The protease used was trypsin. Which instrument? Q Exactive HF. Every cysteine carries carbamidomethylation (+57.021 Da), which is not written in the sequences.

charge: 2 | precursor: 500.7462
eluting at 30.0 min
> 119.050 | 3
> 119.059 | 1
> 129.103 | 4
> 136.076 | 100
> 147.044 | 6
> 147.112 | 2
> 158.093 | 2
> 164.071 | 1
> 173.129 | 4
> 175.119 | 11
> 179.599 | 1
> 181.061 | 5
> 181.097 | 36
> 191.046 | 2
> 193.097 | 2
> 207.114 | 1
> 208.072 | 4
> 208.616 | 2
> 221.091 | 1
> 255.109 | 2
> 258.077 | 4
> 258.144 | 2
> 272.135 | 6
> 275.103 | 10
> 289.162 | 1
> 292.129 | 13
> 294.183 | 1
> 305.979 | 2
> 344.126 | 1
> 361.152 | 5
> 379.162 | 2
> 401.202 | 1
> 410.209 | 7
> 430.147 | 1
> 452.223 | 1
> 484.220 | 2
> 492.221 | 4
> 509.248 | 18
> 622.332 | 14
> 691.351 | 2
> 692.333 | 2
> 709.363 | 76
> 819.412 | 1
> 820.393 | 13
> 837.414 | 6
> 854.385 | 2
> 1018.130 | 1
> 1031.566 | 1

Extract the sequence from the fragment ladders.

A precursor at m/z 500.7462 with charge 2+ means a neutral mass of 999.478 Da.

y-ion ladder, read starting at the C-terminus, from H2O plus a proton (19.018):
y1 175.119: +156.101 = R
y2 289.162: +114.043 = N
y3 452.223: +163.061 = Y
y4 509.248: +57.025 = G
y5 622.332: +113.084 = L/I
y6 709.363: +87.031 = S
Interval from the last y ion to the full peptide (MH+): 291.12 = perhaps Q + Y (order unknown)

b ladder, starting at 1.007 for a proton, read from the N-terminus:
b2 292.129: +291.122 = perhaps Q + Y (order unknown)
b3 379.162: +87.033 = S

Sequence with mass gaps: [291.122 Da]SLGYNR. Leu and Ile weigh the same, so both are written L.

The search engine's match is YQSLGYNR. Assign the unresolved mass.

YQ accounts for the 291.122 gap (calc. 291.122).
Its calculated mass is 999.477 Da, and the precursor gives 999.478.

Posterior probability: 0.99
Explained peaks: 175.119 (y1); 289.162 (y2); 452.223 (y3); 509.248 (y4); 622.332 (y5); 709.363 (y6); 292.129 (b2); 379.162 (b3); 158.093 (y1-NH3); 272.135 (y2-NH3); 492.221 (y4-NH3); 691.351 (y6-H2O); 692.333 (y6-NH3); 819.412 (y7-H2O); 820.393 (y7-NH3); 410.209 (y7-H2O 2+); 275.103 (b2-NH3); 361.152 (b3-H2O); 193.097 (internal GY-CO); 221.091 (internal GY); 258.144 (internal SLG); 136.076 (immonium Y)